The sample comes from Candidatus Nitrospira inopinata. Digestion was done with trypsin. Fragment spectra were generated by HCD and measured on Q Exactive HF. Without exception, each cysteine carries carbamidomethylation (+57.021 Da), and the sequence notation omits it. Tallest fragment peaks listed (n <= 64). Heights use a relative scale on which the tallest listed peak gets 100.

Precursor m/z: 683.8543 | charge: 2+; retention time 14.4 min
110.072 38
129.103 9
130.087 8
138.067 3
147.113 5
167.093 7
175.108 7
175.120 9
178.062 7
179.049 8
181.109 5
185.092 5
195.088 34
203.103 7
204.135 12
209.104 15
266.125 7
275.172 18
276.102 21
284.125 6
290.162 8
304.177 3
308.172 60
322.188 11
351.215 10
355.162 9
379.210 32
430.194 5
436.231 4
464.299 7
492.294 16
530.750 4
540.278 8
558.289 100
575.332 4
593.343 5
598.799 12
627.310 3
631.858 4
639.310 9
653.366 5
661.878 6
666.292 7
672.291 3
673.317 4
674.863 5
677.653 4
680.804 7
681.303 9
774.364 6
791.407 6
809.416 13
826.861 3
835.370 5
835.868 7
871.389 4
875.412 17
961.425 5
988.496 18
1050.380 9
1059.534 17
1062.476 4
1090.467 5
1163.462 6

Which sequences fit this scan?
LGHALTTDPGEAGK (prob. 0.99)

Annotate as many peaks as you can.
ion	m/z
immonium H	110.072
y1-H2O	129.103
y1-NH3	130.087
y1	147.113
internal GH-CO	167.093
internal TT-CO	175.108
internal HA-CO	181.109
internal TT-H2O	185.092
internal GH	195.088
internal TT	203.103
y2	204.135
internal HA	209.104
internal GHA	266.125
y3	275.172
internal PGE	284.125
b3-H2O	290.162
b3	308.172
internal HAL	322.188
a4	351.215
internal PGEA	355.162
b4	379.210
a5	464.299
b5	492.294
y6-H2O	540.278
y6	558.289
b6-H2O	575.332
b6	593.343
y12(2+)	598.799
y13(2+)	627.310
y7	673.317
y8	774.364
b8-H2O	791.407
b8	809.416
y9	875.412
y10	988.496
y11	1059.534